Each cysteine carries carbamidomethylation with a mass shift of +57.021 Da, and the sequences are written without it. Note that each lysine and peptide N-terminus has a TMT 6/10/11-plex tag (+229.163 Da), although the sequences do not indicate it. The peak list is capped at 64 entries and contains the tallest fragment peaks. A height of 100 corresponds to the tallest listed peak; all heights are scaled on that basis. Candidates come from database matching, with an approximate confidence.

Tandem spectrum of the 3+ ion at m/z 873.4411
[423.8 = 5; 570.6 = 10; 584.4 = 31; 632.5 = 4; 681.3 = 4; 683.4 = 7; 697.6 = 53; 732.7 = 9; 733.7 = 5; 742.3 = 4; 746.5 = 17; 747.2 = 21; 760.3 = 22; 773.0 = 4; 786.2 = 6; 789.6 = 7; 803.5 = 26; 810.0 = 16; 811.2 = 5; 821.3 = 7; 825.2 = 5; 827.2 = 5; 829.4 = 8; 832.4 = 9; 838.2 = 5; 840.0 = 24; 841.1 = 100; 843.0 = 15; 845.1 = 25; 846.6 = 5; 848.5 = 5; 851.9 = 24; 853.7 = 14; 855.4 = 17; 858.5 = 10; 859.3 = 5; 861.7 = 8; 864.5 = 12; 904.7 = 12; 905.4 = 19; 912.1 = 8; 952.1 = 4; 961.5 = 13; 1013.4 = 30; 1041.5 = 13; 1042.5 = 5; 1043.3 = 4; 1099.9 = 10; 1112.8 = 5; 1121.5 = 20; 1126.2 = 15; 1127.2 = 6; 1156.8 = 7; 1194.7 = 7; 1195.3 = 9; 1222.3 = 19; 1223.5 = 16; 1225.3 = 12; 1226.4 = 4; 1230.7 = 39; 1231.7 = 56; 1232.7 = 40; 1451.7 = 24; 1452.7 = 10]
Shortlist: {"FCGSEKPEVITSQYNNMR": "99%"}
Mods: only the fixed ones | Theoretical neutral mass: 2617.3034 Da | Mass error: -0.8 ppm | Protein match: Bone morphogenetic protein 1 (BMP1, P13497) | Location: 665-682 | Species: Homo sapiens
Assigned peaks:
mz,ion
584.4,b(6)^2+
681.3,b(4)
697.6,b(8)^2+
747.2,b(9)^2+
803.5,b(10)^2+
825.2,y(6)
845.1,b(11)-H2O^2+
905.4,y(13)^2+
961.5,b(13)^2+
1013.4,y(8)
1041.5,y(16)^2+
1099.9,b(15)^2+
1121.5,y(17)^2+
1451.7,y(12)
1452.7,y(12) iso1

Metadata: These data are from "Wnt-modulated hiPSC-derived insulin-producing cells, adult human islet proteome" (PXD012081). This one is from Homo sapiens. Recorded for this sample: run type: fraction series; material: hiPSC-derived pancreatic endocrine cells and adult pancreatic islets (mixed in TMT pool); extract: basic pH reversed-phase peptide fraction. The proteins had been digested by trypsin. Fragmentation was carried out by CID, with Orbitrap Fusion as the instrument. Fragment m/z values are accurate only to about 0.5.